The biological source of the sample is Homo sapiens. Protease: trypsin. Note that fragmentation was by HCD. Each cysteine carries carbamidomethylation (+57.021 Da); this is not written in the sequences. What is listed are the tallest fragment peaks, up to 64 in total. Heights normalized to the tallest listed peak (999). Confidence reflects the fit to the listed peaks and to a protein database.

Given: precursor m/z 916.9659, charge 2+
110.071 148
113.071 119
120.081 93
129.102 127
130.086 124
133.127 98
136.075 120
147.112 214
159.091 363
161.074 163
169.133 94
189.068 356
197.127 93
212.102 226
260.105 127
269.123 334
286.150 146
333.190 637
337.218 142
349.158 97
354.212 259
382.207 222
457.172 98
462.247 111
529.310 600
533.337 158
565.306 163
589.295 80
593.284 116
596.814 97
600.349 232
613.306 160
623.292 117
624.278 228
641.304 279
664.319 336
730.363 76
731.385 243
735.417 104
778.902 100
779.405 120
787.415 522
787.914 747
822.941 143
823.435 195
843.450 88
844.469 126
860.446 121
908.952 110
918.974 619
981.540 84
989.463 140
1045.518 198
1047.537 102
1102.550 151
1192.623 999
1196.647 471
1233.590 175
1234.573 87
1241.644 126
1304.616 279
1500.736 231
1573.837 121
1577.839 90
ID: GMAPNGLPNHIMAPVWK
Estimated probability: 99%
Runners-up: none
Mods: none
Formula: C83H129N23O20S2
Calculated monoisotopic mass: 1831.9226 Da
Precursor error: -2.9 ppm
Explained intensity: 71%
Bonds covered: 9 of 16
Protein match: General transcription factor 3C polypeptide 2 (GTF3C2, Q8WUA4)
Location: 293-309
Observed mass: 1831.917 Da
Order not shown by the fragments: G1-M2, P4-L7, P8-H10, P14-V15
Labelled peaks:
110.071 148 Imm-H
113.071 119 unknown
120.081 93 unknown
129.102 127 y1-H2O
130.086 124 y1-NH3
133.127 98 unknown
136.075 120 unknown
147.112 214 y1
159.091 363 Imm-W
161.074 163 a2
169.133 94 int PV-CO
189.068 356 b2
197.127 93 int PV
212.102 226 int PN
260.105 127 b3
269.123 334 int PNG
286.150 146 unknown
333.190 637 y2
337.218 142 unknown
349.158 97 int PNH
354.212 259 unknown
382.207 222 int PNGL
457.172 98 unknown
462.247 111 int LPNH
529.310 600 y4
533.337 158 unknown
565.306 163 unknown
589.295 80 unknown
593.284 116 int PNHIM
596.814 97 y10^2
600.349 232 y5
613.306 160 a7
623.292 117 b7-H2O
624.278 228 b7-NH3
641.304 279 b7
664.319 336 int PNHIMA
730.363 76 unknown
731.385 243 y6
735.417 104 unknown
778.902 100 y14-NH3^2
779.405 120 y14-NH3^2 M+1
787.415 522 y14^2
787.914 747 y14^2 M+1
822.941 143 y15^2
823.435 195 unknown
843.450 88 unknown
844.469 126 y7
860.446 121 unknown
908.952 110 unknown
918.974 619 unknown
981.540 84 unknown
989.463 140 b10
1045.518 198 unknown
1047.537 102 unknown
1102.550 151 b11
1192.623 999 y10
1196.647 471 unknown
1233.590 175 b12
1234.573 87 unknown
1241.644 126 unknown
1304.616 279 b13
1500.736 231 b15
1573.837 121 y14
1577.839 90 unknown